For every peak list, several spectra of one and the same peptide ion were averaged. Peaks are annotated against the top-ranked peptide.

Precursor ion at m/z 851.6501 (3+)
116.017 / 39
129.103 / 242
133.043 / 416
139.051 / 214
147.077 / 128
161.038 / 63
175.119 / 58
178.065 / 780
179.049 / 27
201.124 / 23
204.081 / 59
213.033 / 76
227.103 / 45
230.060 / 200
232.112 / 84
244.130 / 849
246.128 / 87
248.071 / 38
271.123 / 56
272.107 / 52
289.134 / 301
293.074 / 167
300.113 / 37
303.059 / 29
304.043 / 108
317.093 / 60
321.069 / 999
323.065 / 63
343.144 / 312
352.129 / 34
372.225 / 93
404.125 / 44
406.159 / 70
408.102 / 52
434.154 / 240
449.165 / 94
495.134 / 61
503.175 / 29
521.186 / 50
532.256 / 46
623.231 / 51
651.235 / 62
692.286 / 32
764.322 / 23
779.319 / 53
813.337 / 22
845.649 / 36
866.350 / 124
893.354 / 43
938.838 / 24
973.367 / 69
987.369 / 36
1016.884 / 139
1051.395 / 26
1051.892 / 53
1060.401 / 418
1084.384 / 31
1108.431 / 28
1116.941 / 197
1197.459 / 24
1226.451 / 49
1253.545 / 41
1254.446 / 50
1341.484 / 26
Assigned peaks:
mz,ion
147.08,y1+ +Q
244.13,y2+ +P
372.23,y3+ +K
532.26,y4+ +C(+57.02)
692.29,y5+ +C(+57.02)
779.32,y6+ +S
866.35,y7+ +S
813.34,y13++
893.35,y14++ +C(+57.02)
973.37,y15++ +C(+57.02)
1016.88,y16++ +S
1060.40,y17++ +S
1116.94,y18++ +I
321.07,b2+ +C(+57.02)C(+57.02)
434.15,b3+ +I
521.19,b4+ +S
1084.38,b8+
227.10,y2-NH3+
1108.43,y9-NH3+
1051.40,y17-H2O++
1051.89,y17-NH3++
303.06,b2-H2O+
503.18,b4-H2O+
133.04,a1+
293.07,a2+
406.16,a3+
845.65,parent-H2O+++
201.12,internal IS
230.06,internal SC(+57.02)-H2O
248.07,internal SC(+57.02)
289.13,internal C(+57.02)K
408.10,internal SC(+57.02)C(+57.02)
449.17,internal C(+57.02)C(+57.02)K
495.13,internal SSC(+57.02)C(+57.02)
Interpretation: C(+57.02)C(+57.02)ISSC(+57.02)C(+57.02)RPSC(+57.02)C(+57.02)VSSC(+57.02)C(+57.02)KPQ, 99%
Chemical formula: C93H157N33O35S8
Monoisotopic mass: 2551.9286 Da
Bonds covered: 14 of 19

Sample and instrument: The sample was sourced from Homo sapiens. These are HCD spectra.